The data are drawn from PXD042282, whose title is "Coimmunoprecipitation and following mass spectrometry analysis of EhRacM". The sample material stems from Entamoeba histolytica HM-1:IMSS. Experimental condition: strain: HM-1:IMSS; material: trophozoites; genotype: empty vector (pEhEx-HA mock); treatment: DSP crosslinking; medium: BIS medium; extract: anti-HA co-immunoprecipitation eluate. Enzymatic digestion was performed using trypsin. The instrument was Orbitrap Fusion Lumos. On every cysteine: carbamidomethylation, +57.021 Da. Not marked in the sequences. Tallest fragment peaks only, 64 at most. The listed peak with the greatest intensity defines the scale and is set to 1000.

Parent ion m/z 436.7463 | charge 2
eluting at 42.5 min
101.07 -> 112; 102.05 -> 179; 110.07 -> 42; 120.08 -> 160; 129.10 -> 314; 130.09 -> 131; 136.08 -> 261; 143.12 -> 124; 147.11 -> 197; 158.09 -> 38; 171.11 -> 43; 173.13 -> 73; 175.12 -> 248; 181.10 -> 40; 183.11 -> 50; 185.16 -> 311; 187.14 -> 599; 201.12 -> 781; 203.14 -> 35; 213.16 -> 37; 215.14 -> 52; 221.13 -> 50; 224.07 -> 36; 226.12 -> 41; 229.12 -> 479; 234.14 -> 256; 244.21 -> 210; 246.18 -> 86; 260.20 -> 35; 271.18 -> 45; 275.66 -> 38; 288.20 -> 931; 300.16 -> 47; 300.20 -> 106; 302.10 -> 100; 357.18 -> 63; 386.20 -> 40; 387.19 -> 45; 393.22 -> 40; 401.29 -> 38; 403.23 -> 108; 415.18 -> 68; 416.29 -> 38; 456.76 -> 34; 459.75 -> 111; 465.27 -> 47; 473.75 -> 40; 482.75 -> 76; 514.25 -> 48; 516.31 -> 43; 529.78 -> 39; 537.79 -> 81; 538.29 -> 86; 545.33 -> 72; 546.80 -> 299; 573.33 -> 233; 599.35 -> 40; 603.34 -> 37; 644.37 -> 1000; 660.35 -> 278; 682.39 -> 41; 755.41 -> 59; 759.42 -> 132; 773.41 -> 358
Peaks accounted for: y1 +R 175.12; y2 +I 288.20; y3 +D 403.23; y4 +I 516.31; y5 +G 573.33; y6 +A 644.37; y7 +E 773.41; b2 +VE 229.12; b3 +A 300.16; b4 +G 357.18; y1-NH3 158.09; y2-NH3 271.18; y3-NH3 386.20; y7-H2O 755.41; a2 201.12; int GI-CO 143.12; int GI 171.11; E immonium 102.05
Shortlist:
1. VEAGIDIR - 0.99
Modifications: none; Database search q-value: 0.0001
Looks chimeric with: LVDEGLVK (2+, m/z 436.76): y1 147.11; b2 213.16; y2 246.18; y4 416.29; b5 514.25; y5 545.33; y6 660.35; y7 759.42